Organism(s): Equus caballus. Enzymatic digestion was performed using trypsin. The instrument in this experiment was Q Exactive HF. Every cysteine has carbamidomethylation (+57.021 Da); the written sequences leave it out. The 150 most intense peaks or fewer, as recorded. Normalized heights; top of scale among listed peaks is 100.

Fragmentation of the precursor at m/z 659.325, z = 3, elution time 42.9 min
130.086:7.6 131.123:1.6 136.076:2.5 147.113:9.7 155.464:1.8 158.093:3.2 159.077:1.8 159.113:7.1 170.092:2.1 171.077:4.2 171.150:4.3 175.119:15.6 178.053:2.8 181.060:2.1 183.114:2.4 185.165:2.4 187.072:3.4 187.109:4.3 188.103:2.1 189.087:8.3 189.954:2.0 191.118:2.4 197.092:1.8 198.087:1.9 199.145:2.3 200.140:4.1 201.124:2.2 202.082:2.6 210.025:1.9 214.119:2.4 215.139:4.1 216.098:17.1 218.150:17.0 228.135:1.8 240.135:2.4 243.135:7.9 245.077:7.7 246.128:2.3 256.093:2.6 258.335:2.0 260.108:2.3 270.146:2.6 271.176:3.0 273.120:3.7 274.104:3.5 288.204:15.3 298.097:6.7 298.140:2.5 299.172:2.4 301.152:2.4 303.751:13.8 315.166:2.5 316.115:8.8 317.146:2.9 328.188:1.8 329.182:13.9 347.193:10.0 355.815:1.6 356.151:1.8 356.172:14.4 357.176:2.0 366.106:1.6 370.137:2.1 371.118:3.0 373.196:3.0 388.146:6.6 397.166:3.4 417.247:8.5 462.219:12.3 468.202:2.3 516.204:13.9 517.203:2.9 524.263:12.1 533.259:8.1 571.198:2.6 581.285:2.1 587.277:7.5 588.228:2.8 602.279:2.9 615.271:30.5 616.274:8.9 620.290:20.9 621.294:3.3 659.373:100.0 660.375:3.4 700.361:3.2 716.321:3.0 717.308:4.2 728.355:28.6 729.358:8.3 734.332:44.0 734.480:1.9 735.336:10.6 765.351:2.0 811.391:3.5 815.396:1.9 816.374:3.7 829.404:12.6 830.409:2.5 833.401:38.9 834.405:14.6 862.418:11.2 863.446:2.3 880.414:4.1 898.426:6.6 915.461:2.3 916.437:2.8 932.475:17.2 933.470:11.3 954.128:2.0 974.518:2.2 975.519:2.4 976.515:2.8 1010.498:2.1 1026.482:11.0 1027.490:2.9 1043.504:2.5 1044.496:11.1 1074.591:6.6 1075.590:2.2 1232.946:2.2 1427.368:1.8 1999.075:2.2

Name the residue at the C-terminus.
Lysine, symbol K.

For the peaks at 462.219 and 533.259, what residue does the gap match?
The residue mass of alanine (A) is 71.037, which matches the gap of 71.040.

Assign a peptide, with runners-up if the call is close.
FAHCVITSQVVNSADEAK
Match confidence: 99%
Next best: -

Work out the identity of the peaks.
130.09 -> y1-NH3, 147.11 -> y1, 159.08 -> SA internal, 171.08 -> TS-H2O internal, 171.15 -> VV-CO internal, 187.07 -> AD internal, 188.10 -> SQ-CO internal, 189.09 -> TS internal, 191.12 -> a2, 198.09 -> SQ-H2O internal, 199.15 -> VV internal, 200.14 -> y2-H2O, 201.12 -> y2-NH3, 202.08 -> NS internal, 214.12 -> VN internal, 215.14 -> IT internal, 216.10 -> SQ internal, 218.15 -> y2, 228.14 -> QV internal, 245.08 -> DE internal, 256.09 -> SAD-H2O internal, 260.11 -> CV internal, 273.12 -> NSA internal, 274.10 -> SAD internal, 298.10 -> HC internal, 301.15 -> VNS internal, 315.17 -> SQV internal, 316.12 -> ADE internal, 317.15 -> TSQ internal, 329.18 -> y3-H2O, 347.19 -> y3, 356.17 -> b3, 357.18 -> b3+i, 388.15 -> NSAD internal, 397.17 -> HCV internal, 462.22 -> y4, 468.20 -> AHCV internal, 516.20 -> b4, 517.20 -> b4+i, 533.26 -> y5, 587.28 -> a5, 602.28 -> y6-H2O, 615.27 -> b5, 616.27 -> b5+i, 620.29 -> y6, 621.29 -> y6+i, 700.36 -> a6, 716.32 -> y7-H2O, 717.31 -> y7-NH3, 728.36 -> b6, 729.36 -> b6+i, 734.33 -> y7, 735.34 -> y7+i, 811.39 -> b7-H2O, 815.40 -> b15^2, 816.37 -> y8-NH3, 829.40 -> b7, 830.41 -> b7+i, 833.40 -> y8, 834.41 -> y8+i, 898.43 -> b8-H2O, 916.44 -> b8, 932.48 -> y9, 1026.48 -> b9-H2O, 1027.49 -> b9-H2O+i, 1043.50 -> y10-NH3, 1044.50 -> b9